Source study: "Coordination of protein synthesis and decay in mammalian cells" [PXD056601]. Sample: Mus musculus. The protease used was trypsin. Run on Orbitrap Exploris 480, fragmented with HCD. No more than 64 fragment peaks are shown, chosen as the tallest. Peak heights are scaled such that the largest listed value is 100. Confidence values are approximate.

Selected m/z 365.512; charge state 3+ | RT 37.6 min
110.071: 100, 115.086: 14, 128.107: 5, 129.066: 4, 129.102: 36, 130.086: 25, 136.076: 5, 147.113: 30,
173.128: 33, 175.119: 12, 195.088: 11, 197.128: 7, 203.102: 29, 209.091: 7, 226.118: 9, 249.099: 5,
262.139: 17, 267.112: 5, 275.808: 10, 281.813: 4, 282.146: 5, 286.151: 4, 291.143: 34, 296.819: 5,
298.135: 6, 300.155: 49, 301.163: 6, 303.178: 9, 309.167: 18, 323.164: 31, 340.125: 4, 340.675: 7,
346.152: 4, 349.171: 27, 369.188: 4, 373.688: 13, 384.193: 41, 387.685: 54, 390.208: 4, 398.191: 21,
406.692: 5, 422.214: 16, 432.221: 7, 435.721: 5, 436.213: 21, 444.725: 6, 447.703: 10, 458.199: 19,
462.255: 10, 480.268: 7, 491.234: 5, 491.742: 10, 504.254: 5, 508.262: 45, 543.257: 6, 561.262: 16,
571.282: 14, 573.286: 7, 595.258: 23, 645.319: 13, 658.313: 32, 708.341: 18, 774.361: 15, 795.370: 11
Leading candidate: SIRGEDHPPS (99%)
Monoisotopic mass: 1093.5152 Da
Backbone bonds with an ion: 5 of 9
Protein's organism: Mus musculus
Identified fragments:
m/z 203.102: y2
m/z 300.155: y3
m/z 447.703: y8++
m/z 504.254: y9++
m/z 658.313: b6
m/z 795.370: b7
m/z 398.191: b7++
m/z 282.146: y3-H2O
m/z 173.128: a2
m/z 458.199: RGED internal
m/z 110.071: immonium H
Probable co-eluting peptide: DRVHHEPQLSDK (4+, m/z 365.94): y1 147.113, y2 262.139, y3 349.171, y4 462.255, b4 508.262, b5 645.319, b6 774.361